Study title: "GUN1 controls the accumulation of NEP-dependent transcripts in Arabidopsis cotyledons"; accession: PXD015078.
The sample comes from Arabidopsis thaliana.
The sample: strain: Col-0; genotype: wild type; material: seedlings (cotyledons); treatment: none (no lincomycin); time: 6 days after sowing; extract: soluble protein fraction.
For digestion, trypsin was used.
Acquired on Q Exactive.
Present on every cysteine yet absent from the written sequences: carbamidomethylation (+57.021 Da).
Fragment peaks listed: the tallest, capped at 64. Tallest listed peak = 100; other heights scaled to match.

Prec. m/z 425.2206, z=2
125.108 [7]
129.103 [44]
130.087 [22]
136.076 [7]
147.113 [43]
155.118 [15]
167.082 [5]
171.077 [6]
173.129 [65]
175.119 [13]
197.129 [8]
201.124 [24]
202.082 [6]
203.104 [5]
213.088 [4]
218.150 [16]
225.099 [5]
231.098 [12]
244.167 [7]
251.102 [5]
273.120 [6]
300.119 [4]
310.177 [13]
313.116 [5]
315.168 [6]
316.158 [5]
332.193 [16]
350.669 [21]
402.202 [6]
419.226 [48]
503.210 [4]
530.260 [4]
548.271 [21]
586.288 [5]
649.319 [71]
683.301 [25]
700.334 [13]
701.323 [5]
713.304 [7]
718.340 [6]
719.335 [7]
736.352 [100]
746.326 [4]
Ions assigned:
147.113: y1 +K
218.150: y2 +A
332.193: y3 +N
419.226: y4 +S
548.271: y5 +E
649.319: y6 +T
736.352: y7 +S
201.124: b2 +LS
129.103: y1-18
130.087: y1-17
315.168: y3-17
402.202: y4-17
530.260: y5-18
316.158: y6-18(2+)
718.340: y7-18
173.129: a2
202.082: int SN
203.104: int TE-28
213.088: int TE-18
231.098: int TE
273.120: int SNA
Peptide call: LSTESNAK 99%
Theoretical neutral mass: 848.4240 Da
Intensity explained: 73%
Bonds covered: 7 of 7
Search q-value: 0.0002
Order not fixed by the main ion series: none